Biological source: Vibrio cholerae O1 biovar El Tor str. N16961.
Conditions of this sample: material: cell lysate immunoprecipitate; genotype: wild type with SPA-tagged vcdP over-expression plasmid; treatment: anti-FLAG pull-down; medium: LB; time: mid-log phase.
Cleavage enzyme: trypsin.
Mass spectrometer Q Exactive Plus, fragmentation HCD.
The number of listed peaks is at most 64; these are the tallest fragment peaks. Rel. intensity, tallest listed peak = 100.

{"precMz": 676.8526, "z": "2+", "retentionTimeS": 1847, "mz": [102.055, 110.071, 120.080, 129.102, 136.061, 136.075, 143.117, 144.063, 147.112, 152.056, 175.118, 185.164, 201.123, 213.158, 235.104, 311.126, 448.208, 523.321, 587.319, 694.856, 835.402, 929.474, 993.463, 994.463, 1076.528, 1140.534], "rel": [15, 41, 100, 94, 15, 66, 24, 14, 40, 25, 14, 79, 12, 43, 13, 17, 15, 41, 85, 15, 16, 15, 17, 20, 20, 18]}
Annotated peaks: y1 +K (147.112), y5 (587.319), y7 +TM[Oxidation] (835.402), y9 +SA (993.463), y10 +F (1140.534), b2 +VL (213.158), y1-H2O (129.102), y5-CH4SO (523.321), y9-CH4SO (929.474), a2 (185.164), int(FS) (235.104), immonium F (120.080), y9 13C (994.463)
Rank 1: VLFSATM[Oxidation]PPM[Oxidation]VK
How sure: fairly high
Mods: oxidation on M7 and oxidation on M10
Error: +2.0 ppm
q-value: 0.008
Protein match: ATP-dependent RNA helicase DeaD (deaD, Q9KLE2)
Location: 204-215
Species: Vibrio cholerae
Observed mass: 1351.691 Da
Residues the ladder does not order: V1-L2, S4-A5, T6-M7, P8-V11